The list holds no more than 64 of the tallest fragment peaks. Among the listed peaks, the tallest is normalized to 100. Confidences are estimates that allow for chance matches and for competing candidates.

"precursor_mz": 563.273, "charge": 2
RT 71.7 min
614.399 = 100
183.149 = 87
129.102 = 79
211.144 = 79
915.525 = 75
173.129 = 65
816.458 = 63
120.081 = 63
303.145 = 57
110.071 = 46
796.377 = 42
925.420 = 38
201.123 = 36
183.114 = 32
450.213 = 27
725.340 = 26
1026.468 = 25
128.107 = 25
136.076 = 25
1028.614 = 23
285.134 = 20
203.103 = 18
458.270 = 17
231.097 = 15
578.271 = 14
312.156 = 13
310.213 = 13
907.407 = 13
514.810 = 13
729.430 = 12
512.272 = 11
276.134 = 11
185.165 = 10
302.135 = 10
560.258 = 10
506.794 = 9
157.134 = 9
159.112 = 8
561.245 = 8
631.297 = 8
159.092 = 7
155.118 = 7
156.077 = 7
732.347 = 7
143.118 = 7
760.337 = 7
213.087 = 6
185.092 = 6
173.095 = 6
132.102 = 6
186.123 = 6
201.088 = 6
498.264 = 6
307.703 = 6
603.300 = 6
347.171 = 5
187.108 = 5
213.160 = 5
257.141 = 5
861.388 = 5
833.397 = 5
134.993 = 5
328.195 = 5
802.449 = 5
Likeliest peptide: VTEAFQFHF
Est. probability: 99%
Alternative assignments: -
PTMs: none | Calculated monoisotopic mass: 1124.5291 Da | Explained intensity: 39% | Bonds covered: 7 of 8 | Observed mass: 1124.531 Da
Ions assigned:
614.399 = 100 = ?
183.149 = 87 = ?
129.102 = 79 = ?
211.144 = 79 = ?
915.525 = 75 = ?
173.129 = 65 = a2
816.458 = 63 = ?
120.081 = 63 = imm F
303.145 = 57 = y2
110.071 = 46 = imm H
796.377 = 42 = y6
925.420 = 38 = y7
201.123 = 36 = b2
183.114 = 32 = b2-H2O
450.213 = 27 = y3
725.340 = 26 = y5
1026.468 = 25 = y8
128.107 = 25 = ?
136.076 = 25 = ?
1028.614 = 23 = ?
285.134 = 20 = y2-H2O
203.103 = 18 = ?
458.270 = 17 = ?
231.097 = 15 = ?
578.271 = 14 = y4
312.156 = 13 = b3-H2O
310.213 = 13 = ?
907.407 = 13 = y7-H2O
514.810 = 13 = ?
729.430 = 12 = ?
512.272 = 11 = ?
276.134 = 11 = ?
185.165 = 10 = ?
302.135 = 10 = int(TEA)
560.258 = 10 = y4-H2O
506.794 = 9 = ?
157.134 = 9 = ?
159.112 = 8 = ?
561.245 = 8 = y4-NH3
631.297 = 8 = ?
159.092 = 7 = ?
155.118 = 7 = ?
156.077 = 7 = ?
732.347 = 7 = ?
143.118 = 7 = ?
760.337 = 7 = ?
213.087 = 6 = ?
185.092 = 6 = ?
173.095 = 6 = ?
132.102 = 6 = ?
186.123 = 6 = ?
201.088 = 6 = ?
498.264 = 6 = ?
307.703 = 6 = ?
603.300 = 6 = ?
347.171 = 5 = int(AFQ)
187.108 = 5 = ?
213.160 = 5 = ?
257.141 = 5 = ?
861.388 = 5 = ?
833.397 = 5 = ?
134.993 = 5 = ?
328.195 = 5 = ?
802.449 = 5 = ?

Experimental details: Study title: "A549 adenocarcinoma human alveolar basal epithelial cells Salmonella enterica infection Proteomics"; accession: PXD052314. Species in the dataset: Escherichia coli and Homo sapiens. The sample: strain: A549; material: cells. No protease was used to prepare these peptides. MS/MS on Orbitrap Exploris 480, fragmentation by HCD.